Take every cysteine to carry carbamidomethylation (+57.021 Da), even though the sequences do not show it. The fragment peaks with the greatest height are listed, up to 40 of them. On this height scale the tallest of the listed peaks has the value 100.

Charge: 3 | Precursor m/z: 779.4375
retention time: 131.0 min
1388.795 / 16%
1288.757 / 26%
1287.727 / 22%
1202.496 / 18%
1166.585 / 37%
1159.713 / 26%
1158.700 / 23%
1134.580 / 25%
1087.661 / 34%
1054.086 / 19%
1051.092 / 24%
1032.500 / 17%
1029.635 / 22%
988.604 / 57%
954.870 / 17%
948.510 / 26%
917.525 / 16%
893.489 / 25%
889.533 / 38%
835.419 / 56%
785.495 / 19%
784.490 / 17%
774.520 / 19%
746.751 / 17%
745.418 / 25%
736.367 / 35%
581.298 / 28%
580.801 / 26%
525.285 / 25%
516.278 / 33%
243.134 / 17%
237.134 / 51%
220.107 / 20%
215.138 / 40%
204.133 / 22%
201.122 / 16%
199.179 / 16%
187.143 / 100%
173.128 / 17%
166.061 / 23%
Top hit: VHAELADVLTEAVVDSVLSIKK
Confidence: 90%
Error: -3.9 ppm | Share of listed intensity explained: 64% | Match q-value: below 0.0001 | Observed mass: 2335.291 Da | Order not fixed by the main ion series: V1-H2, A3-D7, S16-K22
Peak identities:
1388.795 / 16% y13
1288.757 / 26% n/a
1287.727 / 22% y12
1202.496 / 18% n/a
1166.585 / 37% n/a
1159.713 / 26% y11 13C
1158.700 / 23% y11
1134.580 / 25% n/a
1087.661 / 34% y10
1054.086 / 19% n/a
1051.092 / 24% n/a
1032.500 / 17% n/a
1029.635 / 22% n/a
988.604 / 57% y9
954.870 / 17% n/a
948.510 / 26% b9
917.525 / 16% n/a
893.489 / 25% n/a
889.533 / 38% y8
835.419 / 56% b8
785.495 / 19% n/a
784.490 / 17% n/a
774.520 / 19% y7
746.751 / 17% n/a
745.418 / 25% n/a
736.367 / 35% b7
581.298 / 28% b11-18^2+ 13C
580.801 / 26% b11-18^2+
525.285 / 25% b10^2+
516.278 / 33% b10-18^2+
243.134 / 17% internal EL
237.134 / 51% b2
220.107 / 20% n/a
215.138 / 40% internal LT
204.133 / 22% n/a
201.122 / 16% internal LS
199.179 / 16% n/a
187.143 / 100% internal LT-28
173.128 / 17% internal LS-28
166.061 / 23% n/a

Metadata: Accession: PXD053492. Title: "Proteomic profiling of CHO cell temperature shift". The analysed material came from Cricetulus griseus. Sample details: strain: CHO-K1 (monoclonal antibody producing); material: cells; medium: SFM-II; treatment: temperature shift to 31 °C. Enzyme used for proteolysis: trypsin. MS2 spectra: HCD, acquired on Orbitrap Eclipse.